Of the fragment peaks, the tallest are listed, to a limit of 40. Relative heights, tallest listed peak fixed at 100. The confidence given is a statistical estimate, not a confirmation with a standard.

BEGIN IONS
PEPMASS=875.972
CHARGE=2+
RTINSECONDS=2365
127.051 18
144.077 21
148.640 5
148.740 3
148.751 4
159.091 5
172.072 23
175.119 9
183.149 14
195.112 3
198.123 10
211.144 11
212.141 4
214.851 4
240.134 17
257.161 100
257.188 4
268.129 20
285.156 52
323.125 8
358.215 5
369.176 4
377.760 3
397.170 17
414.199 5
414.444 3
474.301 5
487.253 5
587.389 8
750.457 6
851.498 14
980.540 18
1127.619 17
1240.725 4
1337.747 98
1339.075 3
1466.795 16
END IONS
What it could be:
  [+57.0215]-NLEPLFETYLSVLR (confidence 75%)
  other (confidence 25%)
Ion assignments: 144.077 a1, 172.072 b1, 175.119 y1, 183.149 internal PL-28, 211.144 internal PL, 257.161 a2, 268.129 b2-17, 285.156 b2, 358.215 internal PLF, 397.170 b3-17, 414.199 b3, 474.301 y4, 487.253 internal EPLF, 587.389 y5, 750.457 y6, 851.498 y7, 980.540 y8, 1127.619 y9, 1337.747 y11, 1466.795 y12

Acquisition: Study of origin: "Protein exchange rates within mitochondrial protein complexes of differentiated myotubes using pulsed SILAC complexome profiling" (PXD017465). This sample is of Mus musculus origin. Conditions of this sample: strain: C2C12; material: differentiated myotubes, mitochondrial fraction; treatment: pulsed SILAC heavy arginine and lysine; time: 6 hours labelling. The sample was digested using trypsin. Instrument = Q Exactive; fragmentation = HCD.